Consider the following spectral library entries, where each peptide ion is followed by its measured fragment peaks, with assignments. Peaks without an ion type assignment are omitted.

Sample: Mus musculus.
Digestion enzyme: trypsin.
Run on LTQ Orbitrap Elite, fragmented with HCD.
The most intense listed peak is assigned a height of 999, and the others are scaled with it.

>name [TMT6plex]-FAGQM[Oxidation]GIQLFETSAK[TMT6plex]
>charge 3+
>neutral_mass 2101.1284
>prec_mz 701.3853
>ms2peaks
120.081	347 immonium F
230.171	999 whole tag
376.276	652 y1
447.312	196 y2
505.295	127 b3
534.345	185 y3
605.363	93 a4
633.358	349 b4
635.392	189 y4
764.433	121 y5
773.416	111 b6-CH4SO
780.390	108 b5
820.396	97 b6-NH3
837.408	330 b6
911.513	173 y6
950.506	95 b7
1078.559	135 b8
//
Conf.: confident

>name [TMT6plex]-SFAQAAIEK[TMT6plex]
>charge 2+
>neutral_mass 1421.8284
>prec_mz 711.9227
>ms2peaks
230.170	999 whole tag
289.208	60 a1
317.203	82 b1
376.276	237 y1
464.272	54 b2
505.320	59 y2
663.367	93 b4
734.409	88 b5
805.442	78 b6
//
Conf.: confident

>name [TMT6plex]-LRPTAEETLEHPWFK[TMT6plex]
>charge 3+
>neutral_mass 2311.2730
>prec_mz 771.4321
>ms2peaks
110.071	808 immonium H
120.081	224 immonium F
230.170	999 whole tag
315.258	185 a1
343.252	179 b1
376.277	735 y1
513.791	181 b7++
523.345	518 y2
564.313	167 b8++
685.386	172 b10++
709.431	292 y3
806.476	329 y4
//
Conf.: confident